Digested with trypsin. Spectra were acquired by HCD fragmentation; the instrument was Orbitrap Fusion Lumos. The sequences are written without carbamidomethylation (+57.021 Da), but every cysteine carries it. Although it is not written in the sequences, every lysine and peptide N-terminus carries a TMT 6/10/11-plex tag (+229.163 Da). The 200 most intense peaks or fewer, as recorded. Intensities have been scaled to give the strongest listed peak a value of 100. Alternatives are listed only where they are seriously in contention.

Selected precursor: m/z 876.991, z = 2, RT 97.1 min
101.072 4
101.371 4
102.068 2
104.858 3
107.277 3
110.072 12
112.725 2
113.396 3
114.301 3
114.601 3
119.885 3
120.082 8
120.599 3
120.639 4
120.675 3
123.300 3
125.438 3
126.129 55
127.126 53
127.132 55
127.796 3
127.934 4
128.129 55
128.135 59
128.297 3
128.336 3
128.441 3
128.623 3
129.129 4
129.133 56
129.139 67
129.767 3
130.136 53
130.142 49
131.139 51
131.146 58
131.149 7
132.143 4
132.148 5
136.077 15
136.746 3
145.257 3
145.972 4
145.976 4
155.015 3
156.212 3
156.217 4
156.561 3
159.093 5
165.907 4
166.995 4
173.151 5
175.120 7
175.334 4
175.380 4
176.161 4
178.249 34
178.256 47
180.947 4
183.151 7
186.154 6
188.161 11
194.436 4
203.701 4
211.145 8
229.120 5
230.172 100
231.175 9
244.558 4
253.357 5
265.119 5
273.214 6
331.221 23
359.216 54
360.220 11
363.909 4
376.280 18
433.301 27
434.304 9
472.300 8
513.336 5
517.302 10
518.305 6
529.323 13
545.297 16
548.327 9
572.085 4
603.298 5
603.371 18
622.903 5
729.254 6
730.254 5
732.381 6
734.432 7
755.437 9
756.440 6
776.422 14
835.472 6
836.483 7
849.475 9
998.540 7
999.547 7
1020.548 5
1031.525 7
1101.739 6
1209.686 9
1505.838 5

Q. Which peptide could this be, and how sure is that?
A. EWPLYTSVDGK
Estimated probability: 99%

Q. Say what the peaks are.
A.
| m/z | ion |
|---|---|
| 126.129 | reporter ion |
| 127.126 | reporter ion |
| 127.132 | reporter ion |
| 128.129 | reporter ion |
| 128.135 | reporter ion |
| 129.129 | reporter ion |
| 129.133 | reporter ion |
| 129.139 | reporter ion |
| 130.136 | reporter ion |
| 130.142 | reporter ion |
| 131.139 | reporter ion |
| 131.146 | reporter ion |
| 131.149 | reporter ion |
| 132.143 | reporter ion+i |
| 132.148 | reporter ion+i |
| 136.077 | imm Y |
| 159.093 | imm W |
| 230.172 | whole tag |
| 231.175 | whole tag+i |
| 331.221 | a1 |
| 359.216 | b1 |
| 360.220 | b1+i |
| 376.280 | y1 |
| 433.301 | y2 |
| 434.304 | y2+i |
| 517.302 | a2 |
| 518.305 | a2+i |
| 545.297 | b2 |
| 548.327 | y3 |
| 734.432 | y5 |
| 755.437 | b4 |
| 756.440 | b4+i |
| 835.472 | y6 |
| 836.483 | y6+i |
| 998.540 | y7 |
| 999.547 | y7+i |

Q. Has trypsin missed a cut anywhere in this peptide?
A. None present.

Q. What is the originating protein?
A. Efflux transporter, RND family, MFP subunit (Dhaf_4678, B8FXS4), residues 86 to 96.